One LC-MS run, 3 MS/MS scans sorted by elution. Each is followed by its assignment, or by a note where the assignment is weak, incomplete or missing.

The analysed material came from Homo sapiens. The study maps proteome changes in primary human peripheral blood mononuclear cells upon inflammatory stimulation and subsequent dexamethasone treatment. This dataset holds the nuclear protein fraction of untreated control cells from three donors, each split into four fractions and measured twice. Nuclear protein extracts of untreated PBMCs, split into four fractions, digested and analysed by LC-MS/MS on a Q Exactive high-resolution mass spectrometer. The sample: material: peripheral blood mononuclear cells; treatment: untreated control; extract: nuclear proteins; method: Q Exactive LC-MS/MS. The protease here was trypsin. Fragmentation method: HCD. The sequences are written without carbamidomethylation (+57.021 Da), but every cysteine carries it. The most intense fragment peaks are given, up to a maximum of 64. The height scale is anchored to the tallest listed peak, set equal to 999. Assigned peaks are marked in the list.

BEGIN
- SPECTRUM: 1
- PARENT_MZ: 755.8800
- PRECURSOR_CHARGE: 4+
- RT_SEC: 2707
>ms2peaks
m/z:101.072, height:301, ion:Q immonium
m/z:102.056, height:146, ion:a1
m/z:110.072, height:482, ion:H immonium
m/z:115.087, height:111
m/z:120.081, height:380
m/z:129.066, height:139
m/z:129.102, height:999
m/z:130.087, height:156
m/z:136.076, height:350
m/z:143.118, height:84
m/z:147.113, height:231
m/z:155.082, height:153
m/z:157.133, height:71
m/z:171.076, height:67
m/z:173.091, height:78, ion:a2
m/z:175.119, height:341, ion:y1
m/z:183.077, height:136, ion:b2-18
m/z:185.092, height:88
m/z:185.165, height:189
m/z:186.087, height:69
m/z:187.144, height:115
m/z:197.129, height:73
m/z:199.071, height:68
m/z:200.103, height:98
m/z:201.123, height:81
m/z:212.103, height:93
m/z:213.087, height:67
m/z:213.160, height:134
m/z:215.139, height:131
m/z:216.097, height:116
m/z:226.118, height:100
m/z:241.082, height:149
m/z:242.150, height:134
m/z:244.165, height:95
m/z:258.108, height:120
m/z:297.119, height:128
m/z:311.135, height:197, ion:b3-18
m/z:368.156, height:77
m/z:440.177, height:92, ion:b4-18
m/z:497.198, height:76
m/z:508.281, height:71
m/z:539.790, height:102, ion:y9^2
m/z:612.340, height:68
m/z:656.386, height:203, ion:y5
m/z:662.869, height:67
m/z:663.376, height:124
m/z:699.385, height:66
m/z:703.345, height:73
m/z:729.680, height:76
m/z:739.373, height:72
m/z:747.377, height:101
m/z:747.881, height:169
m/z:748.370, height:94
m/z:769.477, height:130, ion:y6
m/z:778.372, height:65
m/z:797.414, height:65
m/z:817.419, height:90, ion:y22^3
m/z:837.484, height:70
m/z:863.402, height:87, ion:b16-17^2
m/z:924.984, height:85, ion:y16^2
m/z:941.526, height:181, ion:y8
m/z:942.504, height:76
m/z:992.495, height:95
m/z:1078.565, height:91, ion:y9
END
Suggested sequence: EAQELSQN(+0.98)SAIKQDAQSLHGDIPQKQR [40%] or EAQELSQ(+0.98)NSAIKQDAQSLHGDIPQKQR [25%] or EAQELSQNSAIKQDAQ(+0.98)SLHGDIPQKQR [15%]
Precursor neutral mass: 3019.491 Da

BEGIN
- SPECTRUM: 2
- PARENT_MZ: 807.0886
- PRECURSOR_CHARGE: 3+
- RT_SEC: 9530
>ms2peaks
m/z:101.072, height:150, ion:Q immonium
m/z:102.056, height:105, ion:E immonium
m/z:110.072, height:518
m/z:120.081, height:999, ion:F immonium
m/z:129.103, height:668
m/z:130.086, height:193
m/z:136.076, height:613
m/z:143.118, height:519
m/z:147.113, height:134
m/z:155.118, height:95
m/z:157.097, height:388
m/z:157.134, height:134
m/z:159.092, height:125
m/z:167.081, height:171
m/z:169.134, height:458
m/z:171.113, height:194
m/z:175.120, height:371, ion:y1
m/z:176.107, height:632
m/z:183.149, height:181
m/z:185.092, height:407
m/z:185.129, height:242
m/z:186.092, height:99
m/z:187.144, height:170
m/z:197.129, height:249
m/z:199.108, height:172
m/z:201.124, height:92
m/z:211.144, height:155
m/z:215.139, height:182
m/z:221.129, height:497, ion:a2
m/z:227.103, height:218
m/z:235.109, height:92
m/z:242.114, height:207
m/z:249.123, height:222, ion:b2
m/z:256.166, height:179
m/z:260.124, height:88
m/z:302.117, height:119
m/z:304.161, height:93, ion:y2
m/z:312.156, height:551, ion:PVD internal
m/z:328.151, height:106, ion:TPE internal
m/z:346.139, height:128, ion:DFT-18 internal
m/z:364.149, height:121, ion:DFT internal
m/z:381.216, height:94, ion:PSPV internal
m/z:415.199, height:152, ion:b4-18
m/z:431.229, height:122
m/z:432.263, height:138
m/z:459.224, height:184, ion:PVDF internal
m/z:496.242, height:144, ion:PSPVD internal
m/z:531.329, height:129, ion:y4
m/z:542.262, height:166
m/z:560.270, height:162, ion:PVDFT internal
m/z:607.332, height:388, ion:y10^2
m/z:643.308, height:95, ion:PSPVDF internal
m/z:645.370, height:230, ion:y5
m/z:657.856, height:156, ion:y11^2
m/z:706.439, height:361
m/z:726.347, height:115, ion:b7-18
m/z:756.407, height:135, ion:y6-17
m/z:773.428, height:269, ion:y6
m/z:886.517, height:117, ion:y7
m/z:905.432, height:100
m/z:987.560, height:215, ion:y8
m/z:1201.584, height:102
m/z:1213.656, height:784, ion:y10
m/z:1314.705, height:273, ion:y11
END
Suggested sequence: FTPSPVDFTITPETLQNVKER [99%]
Protein's organism: Homo sapiens | Precursor neutral mass: 2418.244 Da | Stretches of unproven order: F1-T2, P3-I10, P12-E13, V18-K19

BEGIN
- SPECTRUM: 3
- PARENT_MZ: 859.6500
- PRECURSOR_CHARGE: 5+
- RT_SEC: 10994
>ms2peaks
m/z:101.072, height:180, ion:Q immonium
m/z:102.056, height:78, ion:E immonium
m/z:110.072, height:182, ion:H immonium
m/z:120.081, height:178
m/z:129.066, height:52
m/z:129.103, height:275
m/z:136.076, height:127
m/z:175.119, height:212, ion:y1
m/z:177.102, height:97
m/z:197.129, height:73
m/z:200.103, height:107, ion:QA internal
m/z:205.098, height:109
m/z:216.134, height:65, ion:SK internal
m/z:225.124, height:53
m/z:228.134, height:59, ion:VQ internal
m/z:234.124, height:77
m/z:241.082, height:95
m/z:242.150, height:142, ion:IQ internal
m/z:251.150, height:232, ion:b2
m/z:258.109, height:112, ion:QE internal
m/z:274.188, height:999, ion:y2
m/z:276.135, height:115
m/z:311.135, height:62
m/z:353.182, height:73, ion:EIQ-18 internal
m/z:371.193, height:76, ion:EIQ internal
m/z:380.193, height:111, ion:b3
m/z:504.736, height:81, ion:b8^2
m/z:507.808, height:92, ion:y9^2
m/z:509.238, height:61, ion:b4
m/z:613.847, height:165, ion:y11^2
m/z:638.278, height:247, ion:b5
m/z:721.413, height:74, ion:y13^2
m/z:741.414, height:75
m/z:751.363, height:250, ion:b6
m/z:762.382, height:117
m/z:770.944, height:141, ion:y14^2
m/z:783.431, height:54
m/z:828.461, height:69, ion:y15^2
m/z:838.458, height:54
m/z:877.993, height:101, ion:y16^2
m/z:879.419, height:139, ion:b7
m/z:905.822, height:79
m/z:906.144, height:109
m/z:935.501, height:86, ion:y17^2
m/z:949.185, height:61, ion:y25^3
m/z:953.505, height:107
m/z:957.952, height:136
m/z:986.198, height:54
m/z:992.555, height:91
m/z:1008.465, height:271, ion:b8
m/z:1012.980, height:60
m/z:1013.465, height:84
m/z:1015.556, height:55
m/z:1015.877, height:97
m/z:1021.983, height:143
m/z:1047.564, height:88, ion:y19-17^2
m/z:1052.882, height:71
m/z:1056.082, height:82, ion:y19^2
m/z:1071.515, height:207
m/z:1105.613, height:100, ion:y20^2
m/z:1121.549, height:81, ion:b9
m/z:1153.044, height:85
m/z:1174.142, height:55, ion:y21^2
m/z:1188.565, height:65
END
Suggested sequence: LHEEEIQELQAQIQEQHVQIDVDVSKPDLTAALRDVR with an M+1 precursor [90%]
Protein's organism: Homo sapiens | Precursor neutral mass: 4293.214 Da (M+1 peak) | Stretches of unproven order: L1-H2, Q10-Q12, I13-Q16, Q19-I20, S25-K26, P27-D28, L29-D35